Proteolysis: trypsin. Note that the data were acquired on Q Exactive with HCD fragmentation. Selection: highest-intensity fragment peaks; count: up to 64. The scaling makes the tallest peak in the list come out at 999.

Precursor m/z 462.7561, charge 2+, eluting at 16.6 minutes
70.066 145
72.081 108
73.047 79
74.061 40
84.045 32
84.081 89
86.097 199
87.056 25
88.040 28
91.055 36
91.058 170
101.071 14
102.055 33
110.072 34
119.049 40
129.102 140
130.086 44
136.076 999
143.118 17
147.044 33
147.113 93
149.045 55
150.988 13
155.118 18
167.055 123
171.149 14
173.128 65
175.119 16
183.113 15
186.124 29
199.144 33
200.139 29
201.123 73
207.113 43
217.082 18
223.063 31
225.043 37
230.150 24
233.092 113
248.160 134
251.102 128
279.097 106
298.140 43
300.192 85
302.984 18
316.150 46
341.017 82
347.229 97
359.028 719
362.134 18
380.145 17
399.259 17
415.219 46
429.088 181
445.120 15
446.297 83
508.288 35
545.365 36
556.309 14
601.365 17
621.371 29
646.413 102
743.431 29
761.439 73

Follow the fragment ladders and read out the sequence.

Taking the precursor at m/z 462.7561 with its charge of 2+, we get a neutral mass of 923.498 Da.

y series | from C-terminus | start H2O + H+ (19.018):
y1 147.113: +128.095 = K
y2 248.160: +101.047 = T
y3 347.229: +99.069 = V
y4 446.297: +99.068 = V
y5 545.365: +99.068 = V
y6 646.413: +101.048 = T
y7 761.439: +115.026 = D
From the last y ion to the intact peptide (MH+): 163.07 = Y

b series, reading in from the N-terminus, initial value a proton (1.007):
b2 279.097: +278.090 = possibly D + Y, or F + M, or M + M(+15.99) (order not shown)
b3 380.145: +101.048 = T

The matching peptide is YDTVVVTK; 923.496 Da is its calculated mass.

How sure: 99%
Marked peaks:
147.113: y1 +K
248.160: y2 +T
347.229: y3 +V
446.297: y4 +V
545.365: y5 +V
646.413: y6 +T
761.439: y7 +D
279.097: b2 +YD
380.145: b3 +T
129.102: y1-H2O
130.086: y1-NH3
230.150: y2-H2O
743.431: y7-H2O
362.134: b3-H2O
251.102: a2
298.140: internal DTV-H2O
300.192: internal TVV
316.150: internal DTV
399.259: internal TVVV
415.219: internal DTVV
72.081: V immonium
74.061: T immonium
84.081: K-NH3 immonium
88.040: D immonium
136.076: Y immonium